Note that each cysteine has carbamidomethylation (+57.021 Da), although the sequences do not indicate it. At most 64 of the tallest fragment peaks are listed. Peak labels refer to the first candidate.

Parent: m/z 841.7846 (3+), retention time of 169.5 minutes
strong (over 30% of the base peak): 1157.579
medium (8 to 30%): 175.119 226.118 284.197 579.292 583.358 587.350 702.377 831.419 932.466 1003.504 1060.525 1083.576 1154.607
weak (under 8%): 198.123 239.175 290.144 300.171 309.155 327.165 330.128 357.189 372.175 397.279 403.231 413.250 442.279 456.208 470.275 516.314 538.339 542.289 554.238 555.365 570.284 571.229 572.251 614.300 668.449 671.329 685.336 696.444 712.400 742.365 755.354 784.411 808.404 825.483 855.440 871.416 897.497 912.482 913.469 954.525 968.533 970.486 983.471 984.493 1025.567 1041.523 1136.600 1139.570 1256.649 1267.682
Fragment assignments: [(175.119, "y_1 +R"), (290.144, "y_2 +D"), (403.231, "y_3 +L"), (516.314, "y_4 +L"), (587.350, "y_5 +A"), (702.377, "y_6 +D"), (831.419, "y_7 +E"), (932.466, "y_8 +T"), (1003.504, "y_9 +A"), (1060.525, "y_10 +G"), (1157.579, "y_11 +P"), (579.292, "y_11²⁺"), (1256.649, "y_12 +V"), (284.197, "b_3 +GLL"), (470.275, "b_4 +W"), (583.358, "b_5 +L"), (696.444, "b_6 +L"), (825.483, "b_7 +E"), (954.525, "b_8 +E"), (1083.576, "b_9 +E"), (1154.607, "b_10 +A"), (1267.682, "b_11 +L"), (1139.570, "y_11-H2O"), (570.284, "y_11-H2O²⁺"), (1136.600, "b_10-H2O"), (442.279, "a_4"), (555.365, "a_5"), (668.449, "a_6"), (226.118, "int. PGA"), (300.171, "int. LW"), (327.165, "int. PGAT"), (330.128, "int. EEA"), (372.175, "int. LEE"), (456.208, "int. PGATE")]
Candidates, best first:
  GLLWLLEEEALVPGATEDALLDR [high]
Elemental formula: C114H183N27O37 | Calculated mass: 2522.3268 Da | Error: +2.0 ppm | Matched intensity: 79% | Source protein: Unconventional myosin-XVIIIa (Myo18a, Q9JMH9) | Position in protein: 874-896 | Species: Mus musculus | Neutral mass: 2522.332 Da | Order not shown by the fragments: G1-L3

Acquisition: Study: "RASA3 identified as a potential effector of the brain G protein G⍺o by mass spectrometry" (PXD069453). Sample: Mus musculus. The sample: material: whole brain lysate immunoprecipitate; treatment: control IgG IP; extract: gel plug in-gel tryptic digest. Digestion protease: trypsin. Recorded on Q Exactive Plus.